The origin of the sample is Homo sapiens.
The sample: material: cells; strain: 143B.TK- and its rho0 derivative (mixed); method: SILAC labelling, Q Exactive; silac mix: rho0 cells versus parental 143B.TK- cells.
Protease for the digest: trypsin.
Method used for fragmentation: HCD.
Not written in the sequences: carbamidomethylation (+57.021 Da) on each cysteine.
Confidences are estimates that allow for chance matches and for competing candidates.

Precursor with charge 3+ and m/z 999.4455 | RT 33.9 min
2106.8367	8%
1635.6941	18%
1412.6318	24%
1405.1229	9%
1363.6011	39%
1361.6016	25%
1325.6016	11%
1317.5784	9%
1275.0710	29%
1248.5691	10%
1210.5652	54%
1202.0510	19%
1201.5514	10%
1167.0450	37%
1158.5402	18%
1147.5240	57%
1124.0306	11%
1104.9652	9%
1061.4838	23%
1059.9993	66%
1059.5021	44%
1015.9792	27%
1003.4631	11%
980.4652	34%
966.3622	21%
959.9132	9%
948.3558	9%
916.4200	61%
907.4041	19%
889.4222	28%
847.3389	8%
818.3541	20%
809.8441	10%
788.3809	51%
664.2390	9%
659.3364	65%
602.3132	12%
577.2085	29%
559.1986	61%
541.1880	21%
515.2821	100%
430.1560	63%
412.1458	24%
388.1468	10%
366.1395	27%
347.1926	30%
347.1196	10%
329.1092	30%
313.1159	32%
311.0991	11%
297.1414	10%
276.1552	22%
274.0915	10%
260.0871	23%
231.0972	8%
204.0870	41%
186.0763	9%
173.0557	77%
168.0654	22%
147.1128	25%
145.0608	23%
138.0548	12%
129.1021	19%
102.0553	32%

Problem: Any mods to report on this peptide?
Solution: Yes, it has carbamylation on the N-terminus.

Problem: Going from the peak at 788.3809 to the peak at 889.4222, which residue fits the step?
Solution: Gap of 101.0413 observed, consistent with residue mass 101.0477 for threonine (T).

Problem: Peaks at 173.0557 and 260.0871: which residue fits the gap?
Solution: Subtraction gives 87.0314, which matches the residue mass of serine (S) (87.0320).

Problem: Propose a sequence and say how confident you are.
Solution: {"[+43.0058]-ESSTESSQSAKPVSGQDTSGNTEGSPAAEK": "high"}

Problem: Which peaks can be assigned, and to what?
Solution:
m/z 515.2821: y(5)
m/z 173.0557: b(1)
m/z 1059.9993: y(22)(2+) M+1
m/z 659.3364: y(7)
m/z 430.1560: b(4)-H2O
m/z 916.4200: y(19)(2+)
m/z 559.1986: b(5)-H2O
m/z 1147.5240: y(12)
m/z 1210.5652: y(25)(2+)
m/z 788.3809: y(8)
m/z 1059.5021: y(22)(2+)
m/z 1363.6011: y(14)
m/z 1167.0450: y(24)(2+)
m/z 980.4652: y(20)(2+)
m/z 102.0553: immonium E
m/z 329.1092: b(3)-H2O
m/z 347.1926: y(3)
m/z 1275.0710: y(26)(2+)
m/z 577.2085: b(5)
m/z 889.4222: y(9)
m/z 1015.9792: y(21)(2+)
m/z 147.1128: y(1)
m/z 1361.6016: b(13)
m/z 1412.6318: y(29)(2+)
m/z 145.0608: a(1)
m/z 260.0871: b(2)
m/z 276.1552: y(2)
m/z 966.3622: b(9)
m/z 818.3541: y(17)(2+)
m/z 1202.0510: y(25)-NH3(2+)
m/z 907.4041: y(19)-H2O(2+)
m/z 129.1021: y(1)-H2O
m/z 1635.6941: y(17)
m/z 1158.5402: y(24)-NH3(2+)
m/z 602.3132: y(6)
m/z 1003.4631: y(10)
m/z 1325.6016: y(27)(2+)
m/z 388.1468: SGQD internal
m/z 809.8441: y(17)-NH3(2+)
m/z 347.1196: b(3)
m/z 1248.5691: y(13)
m/z 1201.5514: y(25)-H2O(2+)
m/z 1104.9652: b(22)(2+)
m/z 948.3558: b(9)-H2O
m/z 664.2390: b(6)
m/z 959.9132: b(19)-H2O(2+)
m/z 231.0972: TE internal

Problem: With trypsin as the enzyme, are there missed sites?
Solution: It has none.